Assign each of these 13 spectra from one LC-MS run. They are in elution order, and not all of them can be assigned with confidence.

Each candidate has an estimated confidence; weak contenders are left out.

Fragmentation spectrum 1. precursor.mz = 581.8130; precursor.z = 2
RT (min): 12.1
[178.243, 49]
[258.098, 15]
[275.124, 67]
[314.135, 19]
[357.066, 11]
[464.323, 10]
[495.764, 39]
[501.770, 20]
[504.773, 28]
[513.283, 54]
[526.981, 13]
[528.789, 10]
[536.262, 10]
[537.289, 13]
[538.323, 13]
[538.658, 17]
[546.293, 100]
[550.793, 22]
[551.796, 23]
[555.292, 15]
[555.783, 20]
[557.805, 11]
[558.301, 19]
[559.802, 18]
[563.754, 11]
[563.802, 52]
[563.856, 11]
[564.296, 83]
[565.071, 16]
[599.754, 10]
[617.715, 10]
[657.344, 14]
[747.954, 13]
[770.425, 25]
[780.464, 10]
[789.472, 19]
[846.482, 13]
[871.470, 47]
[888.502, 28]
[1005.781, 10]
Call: no confident match

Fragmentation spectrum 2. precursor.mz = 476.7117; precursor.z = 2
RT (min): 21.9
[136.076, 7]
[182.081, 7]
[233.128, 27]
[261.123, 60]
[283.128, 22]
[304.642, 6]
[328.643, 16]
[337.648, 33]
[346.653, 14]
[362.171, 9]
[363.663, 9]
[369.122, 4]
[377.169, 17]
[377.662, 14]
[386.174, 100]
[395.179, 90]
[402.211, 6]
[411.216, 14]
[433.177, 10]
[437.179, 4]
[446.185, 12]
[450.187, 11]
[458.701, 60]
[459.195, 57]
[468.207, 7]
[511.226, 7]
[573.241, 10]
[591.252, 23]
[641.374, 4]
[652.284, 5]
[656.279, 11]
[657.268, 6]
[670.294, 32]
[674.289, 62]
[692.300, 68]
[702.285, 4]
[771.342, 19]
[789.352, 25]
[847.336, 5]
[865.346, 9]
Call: YPTGNHTY
P(correct): 0.99
Theoretical neutral mass: 951.4086 Da | Bonds covered: 5 of 7 | Order taken from the database: G4-H6
Matched peaks:
[136.076, 7] imm(Y)
[182.081, 7] y1
[233.128, 27] a2
[261.123, 60] b2
[283.128, 22] y2
[304.642, 6] ?
[328.643, 16] ?
[337.648, 33] y6-H2O++
[346.653, 14] y6++
[362.171, 9] b3
[363.663, 9] ?
[369.122, 4] ?
[377.169, 17] b7-H2O++
[377.662, 14] b7-NH3++
[386.174, 100] b7++
[395.179, 90] y7++
[402.211, 6] ?
[411.216, 14] ?
[433.177, 10] ?
[437.179, 4] ?
[446.185, 12] ?
[450.187, 11] ?
[458.701, 60] ?
[459.195, 57] ?
[468.207, 7] ?
[511.226, 7] ?
[573.241, 10] y5-H2O
[591.252, 23] y5
[641.374, 4] ?
[652.284, 5] b6-H2O
[656.279, 11] ?
[657.268, 6] ?
[670.294, 32] b6
[674.289, 62] y6-H2O
[692.300, 68] y6
[702.285, 4] ?
[771.342, 19] b7
[789.352, 25] y7
[847.336, 5] ?
[865.346, 9] ?

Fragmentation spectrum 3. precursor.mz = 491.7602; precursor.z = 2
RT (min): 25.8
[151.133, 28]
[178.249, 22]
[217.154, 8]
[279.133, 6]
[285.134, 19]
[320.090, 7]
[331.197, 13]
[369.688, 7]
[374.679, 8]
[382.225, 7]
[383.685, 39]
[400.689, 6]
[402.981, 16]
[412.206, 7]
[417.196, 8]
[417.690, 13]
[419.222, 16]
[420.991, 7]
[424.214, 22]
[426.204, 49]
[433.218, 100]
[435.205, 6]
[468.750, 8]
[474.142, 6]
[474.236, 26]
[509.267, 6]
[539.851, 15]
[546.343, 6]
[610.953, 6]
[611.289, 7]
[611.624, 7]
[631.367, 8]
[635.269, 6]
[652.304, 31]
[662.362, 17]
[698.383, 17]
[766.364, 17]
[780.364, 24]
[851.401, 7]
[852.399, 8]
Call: FHSSGHIVV
P(correct): 0.60
Could also be: other (confidence 0.40)
Matched peaks:
[151.133, 28] ?
[178.249, 22] ?
[217.154, 8] y2
[279.133, 6] ?
[285.134, 19] b2
[320.090, 7] ?
[331.197, 13] ?
[369.688, 7] ?
[374.679, 8] b7-H2O++
[382.225, 7] ?
[383.685, 39] b7++
[400.689, 6] ?
[402.981, 16] ?
[412.206, 7] ?
[417.196, 8] ?
[417.690, 13] ?
[419.222, 16] ?
[420.991, 7] ?
[424.214, 22] b8-H2O++
[426.204, 49] ?
[433.218, 100] b8++
[435.205, 6] ?
[468.750, 8] ?
[474.142, 6] ?
[474.236, 26] ?
[509.267, 6] ?
[539.851, 15] ?
[546.343, 6] ?
[610.953, 6] ?
[611.289, 7] ?
[611.624, 7] ?
[631.367, 8] ?
[635.269, 6] b6-H2O
[652.304, 31] ?
[662.362, 17] ?
[698.383, 17] y7
[766.364, 17] b7
[780.364, 24] ?
[851.401, 7] ?
[852.399, 8] ?
Another precursor seems to contribute: THDQAVQAL (2+), giving 331.197 [y3] | 652.304 [b6] | 780.364 [b7] | 851.401 [b8]

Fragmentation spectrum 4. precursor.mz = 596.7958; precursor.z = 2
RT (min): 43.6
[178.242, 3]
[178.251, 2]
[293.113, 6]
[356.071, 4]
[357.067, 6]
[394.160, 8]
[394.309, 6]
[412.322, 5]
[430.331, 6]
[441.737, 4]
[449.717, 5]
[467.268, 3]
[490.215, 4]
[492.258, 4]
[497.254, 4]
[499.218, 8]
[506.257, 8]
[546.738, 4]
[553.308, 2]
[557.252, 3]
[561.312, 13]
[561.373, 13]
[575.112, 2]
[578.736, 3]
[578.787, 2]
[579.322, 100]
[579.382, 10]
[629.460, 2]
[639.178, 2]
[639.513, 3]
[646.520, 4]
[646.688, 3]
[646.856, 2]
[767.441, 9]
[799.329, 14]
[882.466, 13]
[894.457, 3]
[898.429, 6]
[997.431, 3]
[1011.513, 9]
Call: IPRADTLDEY
P(correct): 0.75
Could also be: other (confidence 0.25)
Matched peaks:
[178.242, 3] ?
[178.251, 2] ?
[293.113, 6] y2-H2O
[356.071, 4] ?
[357.067, 6] ?
[394.160, 8] ?
[394.309, 6] ?
[412.322, 5] ?
[430.331, 6] ?
[441.737, 4] b8++
[449.717, 5] ?
[467.268, 3] ?
[490.215, 4] ?
[492.258, 4] ?
[497.254, 4] b9-H2O++
[499.218, 8] ?
[506.257, 8] b9++
[546.738, 4] ?
[553.308, 2] b5
[557.252, 3] ?
[561.312, 13] ?
[561.373, 13] ?
[575.112, 2] ?
[578.736, 3] ?
[578.787, 2] ?
[579.322, 100] ?
[579.382, 10] ?
[629.460, 2] ?
[639.178, 2] ?
[639.513, 3] ?
[646.520, 4] ?
[646.688, 3] ?
[646.856, 2] ?
[767.441, 9] b7
[799.329, 14] ?
[882.466, 13] b8
[894.457, 3] ?
[898.429, 6] ?
[997.431, 3] ?
[1011.513, 9] b9

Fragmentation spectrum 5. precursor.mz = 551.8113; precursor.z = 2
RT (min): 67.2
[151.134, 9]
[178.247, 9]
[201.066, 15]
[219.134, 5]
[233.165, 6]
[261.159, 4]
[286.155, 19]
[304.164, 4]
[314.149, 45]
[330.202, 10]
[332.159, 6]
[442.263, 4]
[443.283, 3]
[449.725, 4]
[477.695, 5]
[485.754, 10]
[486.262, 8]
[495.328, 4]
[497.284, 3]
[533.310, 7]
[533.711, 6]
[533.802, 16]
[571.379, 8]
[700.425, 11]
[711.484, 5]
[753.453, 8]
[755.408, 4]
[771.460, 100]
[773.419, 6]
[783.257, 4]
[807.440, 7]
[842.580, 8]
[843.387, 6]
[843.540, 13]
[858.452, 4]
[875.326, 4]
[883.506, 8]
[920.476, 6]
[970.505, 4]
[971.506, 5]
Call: unknown

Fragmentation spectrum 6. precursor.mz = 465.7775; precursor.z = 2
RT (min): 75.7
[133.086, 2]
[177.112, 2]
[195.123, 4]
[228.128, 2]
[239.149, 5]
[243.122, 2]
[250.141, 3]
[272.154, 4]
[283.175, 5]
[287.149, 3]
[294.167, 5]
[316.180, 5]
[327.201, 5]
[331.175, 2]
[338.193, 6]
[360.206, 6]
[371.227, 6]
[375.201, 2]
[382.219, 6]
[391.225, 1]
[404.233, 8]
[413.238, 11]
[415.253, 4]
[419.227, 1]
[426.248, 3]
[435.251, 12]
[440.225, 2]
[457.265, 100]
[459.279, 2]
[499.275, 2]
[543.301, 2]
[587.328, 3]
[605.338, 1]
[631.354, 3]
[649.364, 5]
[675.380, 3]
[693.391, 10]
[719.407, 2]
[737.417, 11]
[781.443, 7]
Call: no peptide assigned

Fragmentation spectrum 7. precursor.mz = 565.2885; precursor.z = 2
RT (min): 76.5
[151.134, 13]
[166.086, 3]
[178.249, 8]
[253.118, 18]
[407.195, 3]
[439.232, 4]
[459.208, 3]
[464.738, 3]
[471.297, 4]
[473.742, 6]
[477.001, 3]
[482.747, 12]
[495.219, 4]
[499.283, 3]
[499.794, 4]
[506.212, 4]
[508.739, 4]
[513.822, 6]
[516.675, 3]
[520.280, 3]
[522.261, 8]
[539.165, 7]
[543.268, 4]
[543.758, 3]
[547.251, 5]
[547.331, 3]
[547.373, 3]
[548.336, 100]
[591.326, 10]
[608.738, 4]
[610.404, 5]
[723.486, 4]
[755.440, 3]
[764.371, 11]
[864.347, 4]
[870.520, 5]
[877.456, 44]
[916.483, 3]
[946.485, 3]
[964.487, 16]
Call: ALERM[Oxidation]FLSF
P(correct): 0.55
Could also be: SPFRFEISF (confidence 0.15); other (confidence 0.30)
More than one peptide fits the precursor and some of the fragments.
Matched peaks under the best match:
[151.134, 13] ?
[166.086, 3] y1
[178.249, 8] ?
[253.118, 18] y2
[407.195, 3] ?
[439.232, 4] b7++
[459.208, 3] ?
[464.738, 3] ?
[471.297, 4] ?
[473.742, 6] b8-H2O++
[477.001, 3] ?
[482.747, 12] b8++
[495.219, 4] ?
[499.283, 3] ?
[499.794, 4] ?
[506.212, 4] ?
[508.739, 4] ?
[513.822, 6] ?
[516.675, 3] ?
[520.280, 3] ?
[522.261, 8] ?
[539.165, 7] ?
[543.268, 4] ?
[543.758, 3] ?
[547.251, 5] ?
[547.331, 3] ?
[547.373, 3] ?
[548.336, 100] ?
[591.326, 10] ?
[608.738, 4] ?
[610.404, 5] ?
[723.486, 4] ?
[755.440, 3] ?
[764.371, 11] b6
[864.347, 4] ?
[870.520, 5] ?
[877.456, 44] b7
[916.483, 3] ?
[946.485, 3] b8-H2O
[964.487, 16] b8

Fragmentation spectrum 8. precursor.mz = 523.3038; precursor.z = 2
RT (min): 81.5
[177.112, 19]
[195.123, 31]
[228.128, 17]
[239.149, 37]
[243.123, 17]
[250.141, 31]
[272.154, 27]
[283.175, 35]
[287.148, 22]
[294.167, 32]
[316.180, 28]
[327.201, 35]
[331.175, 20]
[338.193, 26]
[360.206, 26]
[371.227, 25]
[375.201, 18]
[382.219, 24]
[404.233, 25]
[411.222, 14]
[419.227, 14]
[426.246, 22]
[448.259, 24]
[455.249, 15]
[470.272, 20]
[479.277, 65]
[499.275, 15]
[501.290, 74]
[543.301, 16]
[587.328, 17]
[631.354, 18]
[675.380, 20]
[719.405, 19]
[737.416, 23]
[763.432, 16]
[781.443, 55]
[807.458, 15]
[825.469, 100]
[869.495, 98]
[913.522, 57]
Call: none found

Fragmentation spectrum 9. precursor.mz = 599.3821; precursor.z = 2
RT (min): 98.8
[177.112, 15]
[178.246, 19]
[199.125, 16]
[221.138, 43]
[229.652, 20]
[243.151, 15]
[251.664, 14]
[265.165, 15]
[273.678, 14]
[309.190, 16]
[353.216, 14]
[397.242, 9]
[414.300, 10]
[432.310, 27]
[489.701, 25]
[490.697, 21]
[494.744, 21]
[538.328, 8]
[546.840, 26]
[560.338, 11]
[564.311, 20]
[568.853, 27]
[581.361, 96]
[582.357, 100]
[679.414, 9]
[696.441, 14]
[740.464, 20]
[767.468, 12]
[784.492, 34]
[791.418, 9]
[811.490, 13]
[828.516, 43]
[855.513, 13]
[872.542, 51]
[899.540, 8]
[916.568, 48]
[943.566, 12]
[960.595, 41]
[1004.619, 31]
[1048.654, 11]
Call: unassigned

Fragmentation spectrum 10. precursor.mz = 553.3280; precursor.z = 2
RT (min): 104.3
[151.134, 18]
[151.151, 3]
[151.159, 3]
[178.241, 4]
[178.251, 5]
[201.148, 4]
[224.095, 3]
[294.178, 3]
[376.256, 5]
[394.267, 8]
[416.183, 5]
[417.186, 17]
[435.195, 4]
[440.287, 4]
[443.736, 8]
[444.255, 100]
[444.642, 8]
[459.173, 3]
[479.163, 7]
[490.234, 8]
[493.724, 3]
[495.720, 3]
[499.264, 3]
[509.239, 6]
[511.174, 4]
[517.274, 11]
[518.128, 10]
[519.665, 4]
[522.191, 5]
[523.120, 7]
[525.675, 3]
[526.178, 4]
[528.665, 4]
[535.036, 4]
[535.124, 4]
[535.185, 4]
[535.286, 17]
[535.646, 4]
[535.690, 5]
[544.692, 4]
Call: none found

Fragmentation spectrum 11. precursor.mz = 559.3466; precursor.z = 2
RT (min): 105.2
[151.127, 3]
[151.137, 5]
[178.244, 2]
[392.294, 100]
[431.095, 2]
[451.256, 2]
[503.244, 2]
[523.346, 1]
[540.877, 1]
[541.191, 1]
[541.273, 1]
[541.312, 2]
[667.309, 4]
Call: unidentified

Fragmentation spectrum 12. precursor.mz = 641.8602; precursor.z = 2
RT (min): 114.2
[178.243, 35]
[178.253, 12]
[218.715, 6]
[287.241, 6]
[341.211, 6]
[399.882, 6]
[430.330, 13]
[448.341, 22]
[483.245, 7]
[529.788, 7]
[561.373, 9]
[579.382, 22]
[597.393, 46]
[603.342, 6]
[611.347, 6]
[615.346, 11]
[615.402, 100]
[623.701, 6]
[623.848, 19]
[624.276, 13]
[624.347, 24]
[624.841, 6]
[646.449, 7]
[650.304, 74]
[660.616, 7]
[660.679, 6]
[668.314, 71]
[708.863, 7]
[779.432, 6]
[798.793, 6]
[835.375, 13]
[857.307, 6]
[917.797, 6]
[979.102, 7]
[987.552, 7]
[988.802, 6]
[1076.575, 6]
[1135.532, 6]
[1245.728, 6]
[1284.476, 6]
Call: no confident match

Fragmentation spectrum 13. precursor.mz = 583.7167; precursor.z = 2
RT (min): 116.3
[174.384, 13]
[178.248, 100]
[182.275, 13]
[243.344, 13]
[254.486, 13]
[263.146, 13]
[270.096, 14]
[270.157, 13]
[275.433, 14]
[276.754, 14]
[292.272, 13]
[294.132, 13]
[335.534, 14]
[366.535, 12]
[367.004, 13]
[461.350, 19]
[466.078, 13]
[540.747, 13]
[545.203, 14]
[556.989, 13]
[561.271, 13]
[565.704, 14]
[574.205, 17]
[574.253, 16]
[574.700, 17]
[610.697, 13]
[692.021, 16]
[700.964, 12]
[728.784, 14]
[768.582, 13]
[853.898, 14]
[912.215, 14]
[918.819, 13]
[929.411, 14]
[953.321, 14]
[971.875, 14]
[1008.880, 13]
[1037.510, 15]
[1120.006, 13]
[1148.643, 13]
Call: not identified

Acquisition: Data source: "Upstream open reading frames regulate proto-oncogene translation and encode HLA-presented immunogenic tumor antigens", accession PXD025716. Taxon: Homo sapiens. Sample details: material: CD34-enriched hematopoietic progenitor cells from mobilized blood; clinical group: benign (no hematological malignancy); extract: HLA class I peptides (W6/32 immunoaffinity); method: nano-LC-MS/MS, Orbitrap Fusion Lumos, CID, positive. No protease digestion was performed before the peptides were measured. Fragmented by CID.